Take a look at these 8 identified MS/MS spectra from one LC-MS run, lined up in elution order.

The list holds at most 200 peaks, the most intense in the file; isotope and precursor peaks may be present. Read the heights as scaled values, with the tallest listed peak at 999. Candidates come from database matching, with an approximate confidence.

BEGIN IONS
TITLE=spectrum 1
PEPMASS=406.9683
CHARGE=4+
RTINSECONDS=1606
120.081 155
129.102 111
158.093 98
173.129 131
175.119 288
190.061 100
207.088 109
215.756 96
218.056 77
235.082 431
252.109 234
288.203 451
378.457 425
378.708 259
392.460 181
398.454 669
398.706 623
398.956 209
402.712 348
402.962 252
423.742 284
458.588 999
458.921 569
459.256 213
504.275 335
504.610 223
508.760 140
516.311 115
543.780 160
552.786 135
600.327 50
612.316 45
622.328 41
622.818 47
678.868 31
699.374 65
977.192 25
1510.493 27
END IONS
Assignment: NHLREESSRVELR
Match confidence: firm, 99%
Modified residues: none | Explained intensity: 67% | Cleavages seen: 7 of 12 | Stretches of unproven order: L3-R4, S7-R9, V10-E11
Peak annotations:
y1-NH3 158.093
y1 175.119
b2-NH3 235.082
b2 252.109
y2 288.203
y12^4+ 378.457
y12^4+ M+1 378.708
p-NH3^4+ 402.712
p-NH3^4+ M+1 402.962
y7^2+ 423.742
y11^3+ 458.588
y11^3+ M+1 458.921
y11^3+ M+2 459.256
y12^3+ 504.275
y12^3+ M+1 504.610
y4 516.311
y9-H2O^2+ 543.780
y9^2+ 552.786
y10-NH3^2+ 622.328
y11-NH3^2+ 678.868

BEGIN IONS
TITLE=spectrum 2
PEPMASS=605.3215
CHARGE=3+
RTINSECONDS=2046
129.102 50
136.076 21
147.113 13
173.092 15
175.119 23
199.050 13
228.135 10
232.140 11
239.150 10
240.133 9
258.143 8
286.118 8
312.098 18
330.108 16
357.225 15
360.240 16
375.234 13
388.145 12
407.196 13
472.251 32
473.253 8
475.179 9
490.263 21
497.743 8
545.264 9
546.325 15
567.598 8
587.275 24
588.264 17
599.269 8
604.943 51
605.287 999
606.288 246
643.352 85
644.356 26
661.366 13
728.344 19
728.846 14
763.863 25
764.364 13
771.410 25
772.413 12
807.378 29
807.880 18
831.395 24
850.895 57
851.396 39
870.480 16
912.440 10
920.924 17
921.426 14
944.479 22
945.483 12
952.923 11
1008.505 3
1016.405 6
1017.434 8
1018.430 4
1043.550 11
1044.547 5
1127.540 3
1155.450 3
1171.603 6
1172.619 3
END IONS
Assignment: TSRAEGQTLVQPSVANR
Match confidence: good, 90%
Modified residues: none | Explained intensity: 13% | Cleavages seen: 6 of 16 | Stretches of unproven order: T1-E5, G6-T8, P12-N16
Peak annotations:
y1 175.119
int SVA-H2O 240.133
int SVA 258.143
b8-H2O^2+ 407.196
b5 545.264
y6 643.352
y6 M+1 644.356
y7 771.410
y7 M+1 772.413
b8 831.395
y8 870.480
b9 944.479
b9 M+1 945.483
b10 1043.550
b10 M+1 1044.547
b11 1171.603

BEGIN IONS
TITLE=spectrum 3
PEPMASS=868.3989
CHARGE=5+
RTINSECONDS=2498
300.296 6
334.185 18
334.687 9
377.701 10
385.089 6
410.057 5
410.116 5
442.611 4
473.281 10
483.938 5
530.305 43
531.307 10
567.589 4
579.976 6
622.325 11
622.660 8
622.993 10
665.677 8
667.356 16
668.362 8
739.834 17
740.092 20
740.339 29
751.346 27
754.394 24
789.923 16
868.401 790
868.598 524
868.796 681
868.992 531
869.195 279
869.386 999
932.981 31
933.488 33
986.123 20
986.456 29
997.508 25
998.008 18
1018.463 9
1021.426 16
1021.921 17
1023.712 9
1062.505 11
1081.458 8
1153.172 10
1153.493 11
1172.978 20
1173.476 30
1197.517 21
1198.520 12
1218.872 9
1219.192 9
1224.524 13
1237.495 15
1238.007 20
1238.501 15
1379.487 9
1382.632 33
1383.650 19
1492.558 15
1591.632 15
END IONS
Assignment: SYPREYGSQEGKHEYDDSSEEQSAEIRGQLQSHGVQAR
Match confidence: good, 90%
Modified residues: none | Explained intensity: 66% | Cleavages seen: 11 of 37 | Stretches of unproven order: S1-E10, G11-K12, H13-D17, S18-E20, Q22-A24, I26-Q31, V35-R38
Peak annotations:
y6^2+ 334.185
y6^2+ M+1 334.687
y7^2+ 377.701
y4 473.281
y13^3+ 483.938
y5 530.305
y5 M+1 531.307
y17^3+ 622.325
y17^3+ M+1 622.660
y17^3+ M+2 622.993
y6 667.356
y6 M+1 668.362
b13-H2O^2+ 751.346
y7 754.394
y14^2+ 789.923
p^5+ 868.401
p^5+ M+1 868.598
p^5+ M+2 868.796
p^5+ M+3 868.992
y17^2+ 932.981
y17^2+ M+1 933.488
y26^3+ 986.123
y26^3+ M+1 986.456
y18^2+ 997.508
y18^2+ M+1 998.008
b17^2+ 1021.426
b17^2+ M+1 1021.921
b20^2+ 1172.978
b20^2+ M+1 1173.476
b10 1197.517
b10 M+1 1198.520
b32^3+ 1224.524
b21^2+ 1237.495
b12 1382.632

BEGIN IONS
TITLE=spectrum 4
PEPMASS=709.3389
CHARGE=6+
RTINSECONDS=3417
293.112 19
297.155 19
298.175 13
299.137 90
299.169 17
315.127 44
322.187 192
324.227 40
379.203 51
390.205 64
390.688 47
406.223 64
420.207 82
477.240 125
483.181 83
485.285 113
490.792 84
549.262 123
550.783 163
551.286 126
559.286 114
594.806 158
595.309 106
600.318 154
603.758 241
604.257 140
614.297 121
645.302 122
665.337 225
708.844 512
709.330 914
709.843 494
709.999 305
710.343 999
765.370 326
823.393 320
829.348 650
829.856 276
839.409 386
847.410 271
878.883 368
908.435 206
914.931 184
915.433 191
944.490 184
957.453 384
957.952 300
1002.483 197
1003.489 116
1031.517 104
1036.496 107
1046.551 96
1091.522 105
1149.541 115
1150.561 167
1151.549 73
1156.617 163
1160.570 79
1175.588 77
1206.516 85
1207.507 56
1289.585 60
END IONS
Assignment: IQHSMHYGHDPLLYYSQTAGHILSSQHFYPQHSSQR
Match confidence: good, 90%
Modified residues: none | Explained intensity: 19% | Cleavages seen: 9 of 35 | Stretches of unproven order: I1-H3, S4-D10, P11-L13, Y14-H27, P30-Q31, S34-R36
Peak annotations:
y5-NH3^2+ 299.137
int PLL 324.227
b3 379.203
y3 390.205
y7^2+ 420.207
y4 477.240
b10^2+ 603.758
b10^2+ M+1 604.257
y5 614.297
b13^2+ 765.370
y7 839.409
y8 1002.483
y8 M+1 1003.489
y18-H2O^2+ 1031.517
y9 1149.541
b10 1206.516

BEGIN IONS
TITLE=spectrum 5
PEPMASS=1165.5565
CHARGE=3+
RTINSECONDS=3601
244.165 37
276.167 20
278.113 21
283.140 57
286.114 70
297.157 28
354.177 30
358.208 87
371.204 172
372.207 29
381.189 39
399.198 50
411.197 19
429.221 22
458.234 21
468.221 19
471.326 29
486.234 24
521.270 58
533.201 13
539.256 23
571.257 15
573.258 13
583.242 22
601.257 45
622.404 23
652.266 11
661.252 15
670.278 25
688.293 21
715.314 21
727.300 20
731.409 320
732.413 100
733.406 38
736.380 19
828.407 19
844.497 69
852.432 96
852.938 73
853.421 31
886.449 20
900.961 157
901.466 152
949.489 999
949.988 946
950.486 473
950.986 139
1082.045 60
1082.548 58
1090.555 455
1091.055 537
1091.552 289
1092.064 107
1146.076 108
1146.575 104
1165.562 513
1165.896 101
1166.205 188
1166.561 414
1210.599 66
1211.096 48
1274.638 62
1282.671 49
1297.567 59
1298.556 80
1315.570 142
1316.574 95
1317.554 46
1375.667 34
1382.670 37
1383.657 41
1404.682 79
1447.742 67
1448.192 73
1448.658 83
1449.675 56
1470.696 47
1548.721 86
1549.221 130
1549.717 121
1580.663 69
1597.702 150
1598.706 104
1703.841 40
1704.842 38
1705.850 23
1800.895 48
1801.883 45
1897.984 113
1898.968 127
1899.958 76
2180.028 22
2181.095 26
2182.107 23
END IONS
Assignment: GGGGGISDSGWQQQPGQPPPHSTWNHLPLYGGPK
Match confidence: good, 90%
Modified residues: none | Explained intensity: 79% | Cleavages seen: 15 of 33 | Stretches of unproven order: W11-Q14, P15-Q17, P20-H26, P28-L29, P33-K34
Peak annotations:
y2 244.165
int YGG 278.113
int QPG 283.140
b5 286.114
int QQP 354.177
y4 358.208
a6 371.204
a6 M+1 372.207
b6-H2O 381.189
b6 399.198
int QQPG 411.197
int PPPH 429.221
a7 458.234
b7-H2O 468.221
b7 486.234
y5 521.270
b8-H2O 583.242
b8 601.257
b9-H2O 670.278
b9 688.293
b10-H2O 727.300
y7 731.409
y7 M+1 732.413
y8 844.497
y15^2+ 852.432
y15^2+ M+1 852.938
y16^2+ 900.961
y16^2+ M+1 901.466
y17^2+ 949.489
y17^2+ M+1 949.988
y17^2+ M+2 950.486
y17^2+ M+3 950.986
y20-NH3^2+ 1082.045
y20-NH3^2+ M+1 1082.548
y20^2+ 1090.555
y20^2+ M+1 1091.055
y20^2+ M+2 1091.552
y21-NH3^2+ 1146.076
y21-NH3^2+ M+1 1146.575
p^3+ 1165.562
p^3+ M+1 1165.896
b14-H2O 1297.567
b14-NH3 1298.556
b14 1315.570
b14 M+1 1316.574
y24^2+ 1375.667
y28^2+ 1548.721
y28^2+ M+1 1549.221
y28^2+ M+2 1549.717
b17-NH3 1580.663
b17 1597.702
b17 M+1 1598.706
y15 1703.841
y15 M+1 1704.842
y15 M+2 1705.850
y16 1800.895
y17 1897.984

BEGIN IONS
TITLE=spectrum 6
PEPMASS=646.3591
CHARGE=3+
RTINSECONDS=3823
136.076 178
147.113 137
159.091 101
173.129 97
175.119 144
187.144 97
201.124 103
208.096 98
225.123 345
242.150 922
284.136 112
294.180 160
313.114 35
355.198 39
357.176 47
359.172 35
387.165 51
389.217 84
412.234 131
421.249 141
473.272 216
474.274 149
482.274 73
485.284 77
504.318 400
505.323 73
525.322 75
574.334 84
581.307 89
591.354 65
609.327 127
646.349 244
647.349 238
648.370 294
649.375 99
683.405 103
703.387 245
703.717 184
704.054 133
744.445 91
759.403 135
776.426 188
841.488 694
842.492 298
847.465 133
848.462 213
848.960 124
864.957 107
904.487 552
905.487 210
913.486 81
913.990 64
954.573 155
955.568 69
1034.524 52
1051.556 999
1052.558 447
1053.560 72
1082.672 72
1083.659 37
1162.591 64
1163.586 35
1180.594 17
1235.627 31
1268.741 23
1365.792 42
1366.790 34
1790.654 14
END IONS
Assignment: LQDSQPWKLPGLQATVR
Match confidence: firm, 99%
Modified residues: none | Explained intensity: 35% | Cleavages seen: 10 of 16 | Stretches of unproven order: L1-Q2, S4-Q5, G11-L12, Q13-V16
Peak annotations:
immonium W 159.091
y1 175.119
b2-NH3 225.123
b2 242.150
b3 357.176
int PWK 412.234
y8^2+ 421.249
int PWKL 525.322
y5 574.334
y12^2+ 683.405
y7 744.445
y8 841.488
y8 M+1 842.492
y15^2+ 848.462
y15^2+ M+1 848.960
y9 954.573
y9 M+1 955.568
y10 1082.672
y11 1268.741
y12 1365.792
y12 M+1 1366.790

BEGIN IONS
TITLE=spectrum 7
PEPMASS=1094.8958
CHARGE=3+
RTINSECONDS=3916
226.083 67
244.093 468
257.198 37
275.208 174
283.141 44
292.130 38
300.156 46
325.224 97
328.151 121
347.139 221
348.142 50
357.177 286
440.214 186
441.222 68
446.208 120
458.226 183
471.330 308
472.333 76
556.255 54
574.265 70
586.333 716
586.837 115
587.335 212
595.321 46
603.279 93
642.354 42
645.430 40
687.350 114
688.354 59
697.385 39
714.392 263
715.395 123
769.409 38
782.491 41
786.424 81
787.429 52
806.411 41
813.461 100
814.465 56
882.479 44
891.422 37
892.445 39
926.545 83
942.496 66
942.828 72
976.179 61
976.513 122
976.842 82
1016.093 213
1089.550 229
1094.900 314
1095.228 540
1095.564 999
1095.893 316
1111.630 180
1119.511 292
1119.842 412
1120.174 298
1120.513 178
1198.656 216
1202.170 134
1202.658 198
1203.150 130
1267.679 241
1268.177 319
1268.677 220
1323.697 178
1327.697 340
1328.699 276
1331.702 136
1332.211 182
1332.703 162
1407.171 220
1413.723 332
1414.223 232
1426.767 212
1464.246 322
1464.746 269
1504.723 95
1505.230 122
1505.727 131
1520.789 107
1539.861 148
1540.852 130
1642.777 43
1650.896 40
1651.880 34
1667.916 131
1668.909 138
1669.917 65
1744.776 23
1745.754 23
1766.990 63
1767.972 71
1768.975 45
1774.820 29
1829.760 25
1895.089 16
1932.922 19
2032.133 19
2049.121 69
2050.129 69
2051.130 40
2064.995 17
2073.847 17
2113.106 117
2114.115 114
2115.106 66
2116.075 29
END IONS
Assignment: NELTYQMEQDHNLQSVLQERELLPVKK
Match confidence: good, 90%
Modified residues: none | Explained intensity: 41% | Cleavages seen: 10 of 26 | Stretches of unproven order: N1-E2, E8-D10, H11-Q14, S15-L23, P24-V25
Peak annotations:
b2-H2O 226.083
b2 244.093
y2-H2O 257.198
y2 275.208
int PVK 325.224
b3 357.177
b4-H2O 440.214
b4-H2O M+1 441.222
b4 458.226
y4 471.330
y4 M+1 472.333
b5-H2O 603.279
y24^3+ 976.179
y24^3+ M+1 976.513
y24^3+ M+2 976.842
y17^2+ 1016.093
p^3+ 1094.900
p^3+ M+1 1095.228
p^3+ M+2 1095.564
p^3+ M+3 1095.893
y20^2+ 1202.170
y21^2+ 1267.679
y21^2+ M+1 1268.177
y21^2+ M+2 1268.677
y22^2+ 1331.702
y22^2+ M+1 1332.211
y22^2+ M+2 1332.703
b25^2+ 1504.723
b25^2+ M+1 1505.230
b25^2+ M+2 1505.727
b14 1744.776

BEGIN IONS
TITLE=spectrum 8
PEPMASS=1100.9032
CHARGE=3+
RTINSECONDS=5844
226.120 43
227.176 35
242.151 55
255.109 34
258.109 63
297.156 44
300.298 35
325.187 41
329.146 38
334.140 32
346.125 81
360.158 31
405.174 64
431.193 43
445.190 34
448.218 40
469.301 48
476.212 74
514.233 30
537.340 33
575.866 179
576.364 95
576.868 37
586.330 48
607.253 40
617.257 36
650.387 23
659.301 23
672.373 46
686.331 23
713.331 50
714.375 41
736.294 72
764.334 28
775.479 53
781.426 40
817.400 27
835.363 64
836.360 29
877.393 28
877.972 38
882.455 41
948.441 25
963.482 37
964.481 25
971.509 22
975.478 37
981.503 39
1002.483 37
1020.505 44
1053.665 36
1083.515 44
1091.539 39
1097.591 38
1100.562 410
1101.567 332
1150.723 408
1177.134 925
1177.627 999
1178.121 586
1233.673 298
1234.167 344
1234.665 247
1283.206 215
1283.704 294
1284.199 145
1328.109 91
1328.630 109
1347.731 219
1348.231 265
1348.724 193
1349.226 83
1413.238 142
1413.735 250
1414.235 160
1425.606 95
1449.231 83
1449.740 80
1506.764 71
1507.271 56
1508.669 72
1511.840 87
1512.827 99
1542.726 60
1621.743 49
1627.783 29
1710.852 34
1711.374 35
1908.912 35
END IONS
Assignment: AFADAMEVIPSTLAENAGLNPISTVTELRNR
Match confidence: good, 90%
Modified residues: none | Explained intensity: 65% | Cleavages seen: 9 of 30 | Stretches of unproven order: A1-D4, P10-E15, N16-G18, L19-R29, N30-R31
Peak annotations:
int AGL 242.151
int ADA 258.109
int LNP 325.187
int FAD 334.140
int MEV 360.158
b4 405.174
int AMEV 431.193
a5 448.218
b5 476.212
y10-NH3^2+ 586.330
b6 607.253
b7 736.294
b8 835.363
b8 M+1 836.360
y16^2+ 877.972
b9 948.441
y8-NH3 971.509
y22^2+ 1177.134
y22^2+ M+1 1177.627
y22^2+ M+2 1178.121
y23^2+ 1233.673
y23^2+ M+1 1234.167
y23^2+ M+2 1234.665
y24^2+ 1283.206
y24^2+ M+1 1283.704
y24^2+ M+2 1284.199
b13-H2O 1328.630
y25^2+ 1347.731
y25^2+ M+1 1348.231
y25^2+ M+2 1348.724
y25^2+ M+3 1349.226
y26^2+ 1413.238
y26^2+ M+1 1413.735
y26^2+ M+2 1414.235
b29^2+ 1506.764
b29^2+ M+1 1507.271
y13 1512.827

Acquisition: The sample originates from Mus musculus. Sample conditions: material: nuclear extract; extract: GFP-trap immunoprecipitate. Proteolysis was carried out with trypsin. The instrument was Q Exactive HF-X, and the fragmentation method was HCD.